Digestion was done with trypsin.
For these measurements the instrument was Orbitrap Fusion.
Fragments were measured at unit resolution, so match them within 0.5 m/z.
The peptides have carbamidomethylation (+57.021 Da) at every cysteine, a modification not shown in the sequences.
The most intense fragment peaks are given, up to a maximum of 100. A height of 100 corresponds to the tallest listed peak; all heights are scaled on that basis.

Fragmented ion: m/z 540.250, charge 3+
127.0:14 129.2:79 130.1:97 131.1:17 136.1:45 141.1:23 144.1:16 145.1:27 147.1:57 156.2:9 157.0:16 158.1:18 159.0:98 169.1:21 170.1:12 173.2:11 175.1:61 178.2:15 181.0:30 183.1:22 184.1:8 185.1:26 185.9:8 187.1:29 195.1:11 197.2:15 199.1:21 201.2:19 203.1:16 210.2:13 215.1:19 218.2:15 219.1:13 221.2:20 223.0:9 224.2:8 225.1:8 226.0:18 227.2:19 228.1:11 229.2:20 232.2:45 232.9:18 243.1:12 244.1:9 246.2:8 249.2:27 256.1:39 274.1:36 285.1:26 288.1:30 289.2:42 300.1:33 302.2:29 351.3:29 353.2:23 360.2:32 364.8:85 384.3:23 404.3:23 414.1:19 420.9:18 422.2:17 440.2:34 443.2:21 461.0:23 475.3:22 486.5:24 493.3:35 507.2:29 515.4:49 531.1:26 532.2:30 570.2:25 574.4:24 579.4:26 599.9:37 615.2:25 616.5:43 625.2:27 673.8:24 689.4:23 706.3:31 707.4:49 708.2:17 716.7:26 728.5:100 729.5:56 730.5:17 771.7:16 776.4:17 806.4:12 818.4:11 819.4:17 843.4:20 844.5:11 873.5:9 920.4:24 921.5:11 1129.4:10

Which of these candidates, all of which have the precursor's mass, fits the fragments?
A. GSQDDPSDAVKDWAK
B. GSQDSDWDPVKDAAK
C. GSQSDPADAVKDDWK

Candidate B. Matching b and y ions: 8 for A, 15 for B and 6 for C.

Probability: 0.99
Ion assignments: b2-18 (127.0); y1-18 (129.2); b2 (145.1); y1 (147.1); imm. W (159.0); y2 (218.2); y3 (289.2); y7^2 (364.8); y4 (404.3); y8^2 (422.2); b5 (475.3); y9^2 (515.4); y5 (532.2); y11^2 (616.5); y12^2 (673.8); y7 (728.5); y7 M+1 (729.5); b7 (776.4); y8 (843.4); y8 M+1 (844.5)